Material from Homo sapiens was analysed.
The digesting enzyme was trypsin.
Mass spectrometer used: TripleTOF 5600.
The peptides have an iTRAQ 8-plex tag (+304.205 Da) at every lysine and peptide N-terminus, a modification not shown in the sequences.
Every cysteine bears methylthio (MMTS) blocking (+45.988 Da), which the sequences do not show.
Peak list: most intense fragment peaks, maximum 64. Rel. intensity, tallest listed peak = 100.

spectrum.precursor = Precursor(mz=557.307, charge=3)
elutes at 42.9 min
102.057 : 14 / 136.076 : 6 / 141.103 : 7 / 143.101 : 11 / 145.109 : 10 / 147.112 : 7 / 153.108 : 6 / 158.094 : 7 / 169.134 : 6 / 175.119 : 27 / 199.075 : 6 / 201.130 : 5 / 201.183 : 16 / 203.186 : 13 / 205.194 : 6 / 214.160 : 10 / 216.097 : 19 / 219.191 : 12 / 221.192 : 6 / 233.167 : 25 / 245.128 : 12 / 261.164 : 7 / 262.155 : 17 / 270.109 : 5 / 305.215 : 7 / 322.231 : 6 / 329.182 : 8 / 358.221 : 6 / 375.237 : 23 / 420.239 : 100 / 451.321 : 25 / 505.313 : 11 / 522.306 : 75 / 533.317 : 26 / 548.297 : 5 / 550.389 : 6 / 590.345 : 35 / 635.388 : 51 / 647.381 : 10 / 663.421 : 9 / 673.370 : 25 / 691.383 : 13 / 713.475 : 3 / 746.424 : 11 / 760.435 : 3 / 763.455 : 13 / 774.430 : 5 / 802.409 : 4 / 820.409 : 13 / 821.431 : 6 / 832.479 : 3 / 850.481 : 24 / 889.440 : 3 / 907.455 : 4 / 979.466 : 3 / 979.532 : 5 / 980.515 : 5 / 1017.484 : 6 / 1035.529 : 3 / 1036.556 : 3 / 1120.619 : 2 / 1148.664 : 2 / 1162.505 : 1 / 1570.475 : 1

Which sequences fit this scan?
DLGTESQIFISR, very high, 99%

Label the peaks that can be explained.
immonium E: 102.057
y1-NH3: 158.094
y1: 175.119
internal SQ: 216.097
y2-NH3: 245.128
y2: 262.155
intact tag: 305.215
internal SQI: 329.182
y3: 375.237
b1: 420.239
y4: 522.306
b2: 533.317
b3: 590.345
y5: 635.388
b4-H2O: 673.370
b4: 691.383
y6-NH3: 746.424
y6: 763.455
b5-H2O: 802.409
y7-H2O: 832.479
y7: 850.481
b6-H2O: 889.440
b6: 907.455
y8: 979.532
b7: 1035.529

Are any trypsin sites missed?
The peptide contains none.

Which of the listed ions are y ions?
y1, y2, y3, y4, y5, y6, y7 and y8.

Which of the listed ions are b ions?
b1, b2, b3, b4, b6 and b7.

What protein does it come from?
Rab GDP dissociation inhibitor beta (GDI2, P50395), residues 391 to 402.